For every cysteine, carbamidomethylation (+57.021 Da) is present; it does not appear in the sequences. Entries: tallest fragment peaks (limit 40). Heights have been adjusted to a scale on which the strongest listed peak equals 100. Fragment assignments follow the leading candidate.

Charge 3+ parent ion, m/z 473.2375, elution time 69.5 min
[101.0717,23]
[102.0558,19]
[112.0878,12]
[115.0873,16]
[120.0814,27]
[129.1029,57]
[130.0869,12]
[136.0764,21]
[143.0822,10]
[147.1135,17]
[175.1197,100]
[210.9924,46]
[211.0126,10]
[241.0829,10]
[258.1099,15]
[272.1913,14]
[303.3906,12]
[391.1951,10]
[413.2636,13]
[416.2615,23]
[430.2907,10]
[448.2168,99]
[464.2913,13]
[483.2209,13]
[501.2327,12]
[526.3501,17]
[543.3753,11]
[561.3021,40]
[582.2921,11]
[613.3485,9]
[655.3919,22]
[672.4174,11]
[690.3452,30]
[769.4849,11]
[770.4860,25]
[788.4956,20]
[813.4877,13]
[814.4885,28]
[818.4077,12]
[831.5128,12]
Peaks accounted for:
  175.1197 y_1
  391.1951 y_3
  448.2168 y_4
  561.3021 y_5
  690.3452 y_6
  818.4077 y_7
  143.0822 b_2
  501.2327 b_5
  483.2209 b_5-H2O
  582.2921 b_6-H2O
  115.0873 a_2
  101.0717 imm. Q
  102.0558 imm. E
  112.0878 imm. R-NH3
Proposed peptides:
1. AAQETVQELGSER - 99%
Chemical formula: C57H96N18O24; Calculated mass: 1416.6845 Da; Mass error: +4.4 ppm; Backbone bonds with an ion: 8 of 12; Measured neutral mass: 1416.691 Da

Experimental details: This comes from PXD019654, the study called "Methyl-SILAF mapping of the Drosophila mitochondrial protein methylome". Species of origin: Drosophila melanogaster. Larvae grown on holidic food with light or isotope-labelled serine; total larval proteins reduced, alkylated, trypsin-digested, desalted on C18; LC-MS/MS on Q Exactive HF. The digest was prepared with trypsin. The experiment used HCD for fragmentation.